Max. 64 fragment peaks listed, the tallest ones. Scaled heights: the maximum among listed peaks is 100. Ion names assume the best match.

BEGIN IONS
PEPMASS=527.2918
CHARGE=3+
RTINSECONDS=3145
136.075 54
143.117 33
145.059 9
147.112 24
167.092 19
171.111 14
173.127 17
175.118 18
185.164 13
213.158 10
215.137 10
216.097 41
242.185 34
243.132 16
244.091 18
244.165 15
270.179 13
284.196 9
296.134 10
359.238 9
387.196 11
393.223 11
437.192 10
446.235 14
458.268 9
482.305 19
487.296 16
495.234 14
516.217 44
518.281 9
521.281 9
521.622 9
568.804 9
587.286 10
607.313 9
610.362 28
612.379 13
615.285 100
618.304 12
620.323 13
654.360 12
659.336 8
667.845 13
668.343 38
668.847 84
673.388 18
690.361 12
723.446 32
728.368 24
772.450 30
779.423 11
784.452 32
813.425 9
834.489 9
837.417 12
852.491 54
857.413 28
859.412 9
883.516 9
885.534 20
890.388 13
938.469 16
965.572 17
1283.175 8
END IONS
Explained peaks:
y1: 147.112
y3²⁺: 173.127
y4: 482.305
y5: 610.362
y6: 723.446
y7: 852.491
y8: 965.572
b2: 296.134
b4: 516.217
b5: 615.285
b6: 728.368
b7: 857.413
b10²⁺: 618.304
b11²⁺: 667.845
a1: 167.092
a5: 587.286
precursor-H2O³⁺: 521.281
internal VI-CO: 185.164
internal VI: 213.158
internal IE-CO: 215.137
internal IE: 243.132
immonium Y: 136.075
Proposed sequence: [Carbamidomethyl]-HTGYVIELQHVVK [50%]; H[Carbamidomethyl]TGYVIELQHVVK [20%]; another sequence or form [30%]
Neutral mass: 1578.854 Da

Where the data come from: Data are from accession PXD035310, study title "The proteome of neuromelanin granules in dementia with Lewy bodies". This one is from Homo sapiens. Digestion protease: trypsin. Acquisition details: instrument Orbitrap Fusion Lumos, fragmentation HCD.